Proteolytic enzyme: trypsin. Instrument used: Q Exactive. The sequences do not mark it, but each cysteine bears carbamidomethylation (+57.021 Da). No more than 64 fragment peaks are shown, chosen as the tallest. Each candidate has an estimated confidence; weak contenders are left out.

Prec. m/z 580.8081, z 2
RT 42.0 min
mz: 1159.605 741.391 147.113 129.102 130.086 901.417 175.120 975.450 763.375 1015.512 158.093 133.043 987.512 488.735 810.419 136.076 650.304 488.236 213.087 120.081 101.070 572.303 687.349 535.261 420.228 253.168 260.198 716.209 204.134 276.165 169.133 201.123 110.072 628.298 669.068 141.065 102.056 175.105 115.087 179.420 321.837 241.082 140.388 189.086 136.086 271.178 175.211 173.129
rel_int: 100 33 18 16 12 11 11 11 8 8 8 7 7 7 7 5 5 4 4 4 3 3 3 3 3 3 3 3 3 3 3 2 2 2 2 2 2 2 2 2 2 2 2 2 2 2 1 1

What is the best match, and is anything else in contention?
#1 LRENLDCIK, probability 95%

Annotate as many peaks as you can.
102.06 [imm. E] | 129.10 [y1-H2O] | 130.09 [y1-NH3] | 133.04 [imm. C(cam)] | 147.11 [y1] | 253.17 [b2-NH3] | 260.20 [y2] | 420.23 [y3] | 535.26 [y4] | 572.30 [precursor-NH3²⁺] | 741.39 [b6] | 901.42 [b7]

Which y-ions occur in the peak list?
y1, y2, y3 and y4.

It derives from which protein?
Aconitate hydratase, mitochondrial (mAcon2, Q8T4D6), residues 46 to 54.

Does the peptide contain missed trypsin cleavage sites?
Yes: after R2 (1 in all).